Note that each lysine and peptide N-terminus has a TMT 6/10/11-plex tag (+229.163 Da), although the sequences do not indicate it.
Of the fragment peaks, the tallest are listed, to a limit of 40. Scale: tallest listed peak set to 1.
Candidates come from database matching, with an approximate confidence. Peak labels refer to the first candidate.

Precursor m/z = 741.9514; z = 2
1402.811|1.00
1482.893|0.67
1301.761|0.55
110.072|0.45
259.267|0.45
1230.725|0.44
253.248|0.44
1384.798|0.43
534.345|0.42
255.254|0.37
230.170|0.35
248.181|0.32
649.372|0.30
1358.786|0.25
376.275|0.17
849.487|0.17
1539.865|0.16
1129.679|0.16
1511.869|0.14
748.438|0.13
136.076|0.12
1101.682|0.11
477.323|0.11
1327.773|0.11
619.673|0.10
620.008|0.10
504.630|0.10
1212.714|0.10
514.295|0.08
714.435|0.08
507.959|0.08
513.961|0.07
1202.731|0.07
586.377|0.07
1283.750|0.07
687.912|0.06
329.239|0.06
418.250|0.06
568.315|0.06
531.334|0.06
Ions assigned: {"376.275": "y1 +K", "477.323": "y2 +T", "418.250": "b2 +ST", "531.334": "b3 +L", "1482.893": "p", "230.170": "whole tag"}
Interpretation: STLFNTLTK, probability 90%
Modified residues: only the fixed ones | Matched intensity: 16%

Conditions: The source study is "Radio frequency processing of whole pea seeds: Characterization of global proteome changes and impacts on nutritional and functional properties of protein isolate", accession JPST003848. Sample species: Lathyrus oleraceus subsp. oleraceus. Protease: trypsin. Mass spectrometer used: Q Exactive.